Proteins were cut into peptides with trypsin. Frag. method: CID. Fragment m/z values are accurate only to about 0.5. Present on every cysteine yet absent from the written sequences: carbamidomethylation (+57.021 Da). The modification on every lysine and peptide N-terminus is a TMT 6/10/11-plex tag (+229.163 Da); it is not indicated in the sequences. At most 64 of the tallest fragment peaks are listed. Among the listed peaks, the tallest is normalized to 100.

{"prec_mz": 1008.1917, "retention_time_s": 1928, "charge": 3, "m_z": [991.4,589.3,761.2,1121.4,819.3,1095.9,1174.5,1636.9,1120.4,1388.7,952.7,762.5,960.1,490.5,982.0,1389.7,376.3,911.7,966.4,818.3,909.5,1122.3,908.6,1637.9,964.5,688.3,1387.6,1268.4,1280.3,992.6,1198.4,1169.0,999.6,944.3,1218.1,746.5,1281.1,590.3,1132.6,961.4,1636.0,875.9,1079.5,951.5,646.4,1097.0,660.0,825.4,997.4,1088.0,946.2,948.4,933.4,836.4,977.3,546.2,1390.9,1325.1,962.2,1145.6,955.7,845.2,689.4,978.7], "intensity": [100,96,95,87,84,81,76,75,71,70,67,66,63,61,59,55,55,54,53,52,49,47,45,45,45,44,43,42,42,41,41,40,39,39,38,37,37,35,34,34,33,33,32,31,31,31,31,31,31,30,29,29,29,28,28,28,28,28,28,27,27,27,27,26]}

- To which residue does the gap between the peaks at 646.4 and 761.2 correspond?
  A residue mass of 115.0, that of aspartate (D), matches the observed gap of 114.8.

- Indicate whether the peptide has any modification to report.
  No, none.

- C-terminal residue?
  Lysine [K].

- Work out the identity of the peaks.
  {"376.3": "y1", "546.2": "y12^3", "589.3": "y3", "590.3": "y3 isotope", "646.4": "b4", "688.3": "y4", "761.2": "b5", "818.3": "y12^2", "825.4": "y5", "836.4": "y20^3", "1095.9": "y17^2", "1120.4": "b8", "1387.6": "b11", "1636.0": "y12"}

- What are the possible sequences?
  SSIEDAQCPGLPDLIEENHVVNK - 0.99

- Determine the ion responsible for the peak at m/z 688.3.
  Assignment for m/z 688.3: y4, i.e. the last 4 residues (VVNK), charge 1+.

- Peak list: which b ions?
  b4, b5, b8 and b11.